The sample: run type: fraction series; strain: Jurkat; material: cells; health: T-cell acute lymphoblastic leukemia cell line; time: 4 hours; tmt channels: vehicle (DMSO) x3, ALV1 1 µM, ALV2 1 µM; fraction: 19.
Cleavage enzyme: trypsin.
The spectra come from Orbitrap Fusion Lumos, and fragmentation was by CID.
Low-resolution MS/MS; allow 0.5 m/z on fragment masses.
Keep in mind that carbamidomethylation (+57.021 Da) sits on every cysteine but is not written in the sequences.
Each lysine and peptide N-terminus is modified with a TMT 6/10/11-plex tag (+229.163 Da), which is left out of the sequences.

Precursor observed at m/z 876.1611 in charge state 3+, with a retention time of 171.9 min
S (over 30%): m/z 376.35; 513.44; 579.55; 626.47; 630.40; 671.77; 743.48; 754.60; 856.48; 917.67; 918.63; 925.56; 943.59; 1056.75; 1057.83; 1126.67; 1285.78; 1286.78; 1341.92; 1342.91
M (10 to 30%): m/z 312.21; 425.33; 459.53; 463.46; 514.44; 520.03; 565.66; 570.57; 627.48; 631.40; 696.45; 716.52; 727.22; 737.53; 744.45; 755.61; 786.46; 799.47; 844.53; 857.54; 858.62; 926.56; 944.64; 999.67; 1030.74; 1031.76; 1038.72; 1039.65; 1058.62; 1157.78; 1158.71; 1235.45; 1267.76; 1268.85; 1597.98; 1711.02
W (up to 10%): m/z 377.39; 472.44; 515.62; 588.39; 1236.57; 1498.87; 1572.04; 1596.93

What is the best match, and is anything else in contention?
GNNDILSITQPDVIYQIHK
How sure: confident
Other contenders: n/a

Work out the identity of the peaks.
1285.78 = b(10), 513.44 = y(2), 671.77 = y(9)^2+, 1341.92 = y(9), 1286.78 = b(10) M+1, 856.48 = b(6), 917.67 = y(5), 1056.75 = y(16)^2+ or b(8), 630.40 = b(4), 743.48 = b(5), 925.56 = b(7)-H2O, 626.47 = y(3), 376.35 = y(1), 918.63 = y(5) M+1, 943.59 = b(7), 754.60 = y(4), 579.55 = b(9)^2+, 857.54 = b(6) M+1, 1030.74 = y(6), 1267.76 = b(10)-H2O, 514.44 = y(2) M+1, 459.53 = y(5)^2+, 570.57 = b(9)-H2O^2+, 1157.78 = b(9), 1031.76 = y(6) M+1, 744.45 = b(5) M+1, 565.66 = y(7)^2+, 1268.85 = b(10)-H2O M+1, 1158.71 = b(9) M+1, 1038.72 = b(8)-H2O, 944.64 = b(7) M+1, 627.48 = y(3) M+1, 631.40 = b(4) M+1, 737.53 = y(4)-NH3, 755.61 = y(4) M+1, 1597.98 = b(13) M+1, 377.39 = y(1) M+1, 472.44 = b(7)^2+, 1596.93 = b(13)

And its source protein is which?
Methionine synthase (MTR, Q99707), residues 65 to 83.

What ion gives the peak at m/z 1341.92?
m/z 1341.92 is labelled y(9), which refers to the last 9 residues (PDVIYQIHK), charge 1+.

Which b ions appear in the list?
b4, b5, b6, b7, b9, b10 and b13.

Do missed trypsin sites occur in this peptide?
None present.